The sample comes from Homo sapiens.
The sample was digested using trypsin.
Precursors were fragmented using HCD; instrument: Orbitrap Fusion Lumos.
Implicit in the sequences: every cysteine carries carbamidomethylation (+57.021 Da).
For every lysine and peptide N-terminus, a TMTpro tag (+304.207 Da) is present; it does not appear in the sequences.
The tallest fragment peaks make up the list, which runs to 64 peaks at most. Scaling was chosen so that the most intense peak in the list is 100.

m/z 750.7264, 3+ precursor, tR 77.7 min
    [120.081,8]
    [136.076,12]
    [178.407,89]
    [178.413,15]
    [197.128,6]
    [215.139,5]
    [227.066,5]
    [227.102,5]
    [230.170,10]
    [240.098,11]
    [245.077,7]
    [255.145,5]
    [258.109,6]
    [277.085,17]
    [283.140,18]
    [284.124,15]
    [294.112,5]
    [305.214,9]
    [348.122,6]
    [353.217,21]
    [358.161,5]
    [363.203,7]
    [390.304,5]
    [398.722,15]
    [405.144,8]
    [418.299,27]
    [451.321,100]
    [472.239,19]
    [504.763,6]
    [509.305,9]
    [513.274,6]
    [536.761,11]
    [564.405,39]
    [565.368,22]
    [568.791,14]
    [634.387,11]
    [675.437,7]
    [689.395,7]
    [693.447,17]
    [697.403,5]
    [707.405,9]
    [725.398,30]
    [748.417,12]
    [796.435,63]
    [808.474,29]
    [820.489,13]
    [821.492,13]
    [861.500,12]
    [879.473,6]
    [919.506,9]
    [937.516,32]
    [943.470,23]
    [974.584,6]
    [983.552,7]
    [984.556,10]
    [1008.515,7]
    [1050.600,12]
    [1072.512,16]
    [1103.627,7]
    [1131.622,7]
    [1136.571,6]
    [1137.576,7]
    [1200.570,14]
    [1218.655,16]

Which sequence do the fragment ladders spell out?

Taking the precursor at m/z 750.7264 with its charge of 3+, we get a neutral mass of 2249.157 Da.

Stepping through the y ions from the C-terminus, beginning from water plus a proton (19.018):
y1 451.321: +432.303 = K(+304.21)
y2 564.405: +113.084 = L/I
y3 693.447: +129.042 = E
y4 808.474: +115.027 = D
y5 937.516: +129.042 = E
y6 1050.600: +113.084 = L/I
MH+ minus the last y ion: 1199.56 = an open gap

b series read N-terminus first; origin at a proton (1.007):
b1 418.299: +417.292 = L/I with the terminal +304.21
b2 565.368: +147.069 = F
b3 725.398: +160.030 = C(+57.02)
b4 796.435: +71.037 = A
b5 943.470: +147.035 = M(+15.99)
b6 1072.512: +129.042 = E
b7 1200.570: +128.058 = Q

The sequence assigned to this spectrum is IFCAM[Oxidation]EQIEDEIK, and its computed mass is 2249.157 Da. The masses do not tell L from I, so that choice is not read from the ladders.

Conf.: very strong, 99%
Fragment assignments:
m/z 120.081: imm F
m/z 227.066: internal-ED-H2O
m/z 240.098: internal-EQ-H2O
m/z 245.077: internal-ED
m/z 258.109: internal-EQ
m/z 277.085: internal-M[Oxidation]E
m/z 305.214: whole tag
m/z 348.122: internal-AM[Oxidation]E
m/z 358.161: internal-IED
m/z 390.304: a1
m/z 405.144: internal-M[Oxidation]EQ
m/z 418.299: b1
m/z 451.321: y1
m/z 564.405: y2
m/z 565.368: b2
m/z 675.437: y3-H2O
m/z 693.447: y3
m/z 697.403: a3
m/z 725.398: b3
m/z 796.435: b4
m/z 808.474: y4
m/z 879.473: b5-CH4SO
m/z 919.506: y5-H2O
m/z 937.516: y5
m/z 943.470: b5
m/z 1008.515: b6-CH4SO
m/z 1050.600: y6
m/z 1072.512: b6
m/z 1136.571: b7-CH4SO
m/z 1137.576: b7-CH4SO 13C
m/z 1200.570: b7